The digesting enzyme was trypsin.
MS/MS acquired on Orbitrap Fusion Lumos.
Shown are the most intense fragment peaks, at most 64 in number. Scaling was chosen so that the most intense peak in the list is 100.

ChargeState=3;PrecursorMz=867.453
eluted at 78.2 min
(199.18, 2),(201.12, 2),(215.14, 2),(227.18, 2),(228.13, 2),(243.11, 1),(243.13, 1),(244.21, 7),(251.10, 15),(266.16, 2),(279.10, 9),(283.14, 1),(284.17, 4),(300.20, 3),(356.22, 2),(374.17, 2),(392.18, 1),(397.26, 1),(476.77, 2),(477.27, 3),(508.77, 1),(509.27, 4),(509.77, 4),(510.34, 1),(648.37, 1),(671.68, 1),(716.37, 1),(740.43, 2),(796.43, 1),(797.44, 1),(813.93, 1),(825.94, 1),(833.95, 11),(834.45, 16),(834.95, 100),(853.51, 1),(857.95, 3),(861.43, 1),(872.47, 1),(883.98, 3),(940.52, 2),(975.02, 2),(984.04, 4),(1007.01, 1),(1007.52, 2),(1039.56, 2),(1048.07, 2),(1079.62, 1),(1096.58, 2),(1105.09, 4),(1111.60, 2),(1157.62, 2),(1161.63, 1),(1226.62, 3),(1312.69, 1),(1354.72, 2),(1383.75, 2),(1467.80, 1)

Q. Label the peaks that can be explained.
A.
  251.10 a2
  266.16 y2-H2O
  279.10 b2
  284.17 y2
  356.22 internal-LEL
  374.17 b3-H2O
  392.18 b3
  397.26 y3
  510.34 y4
  740.43 y6
  853.51 y7
  883.98 y15 2+
  940.52 y16 2+
  984.04 y17 2+
  1048.07 y18 2+
  1096.58 y19-NH3 2+
  1105.09 y19 2+
  1111.60 y9
  1161.63 y20 2+
  1226.62 y10
  1354.72 y11
  1467.80 y12

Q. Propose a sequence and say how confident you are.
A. DYLNQSLGLELKDEEITELLHK
Reliability: 0.99

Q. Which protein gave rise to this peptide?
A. phenylalanine--tRNA ligase (EHI_002130, C4M828), residues 299 to 320.

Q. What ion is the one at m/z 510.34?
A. The ion at m/z 510.34 is y4, corresponding to the last 4 residues (LLHK), charge 1+.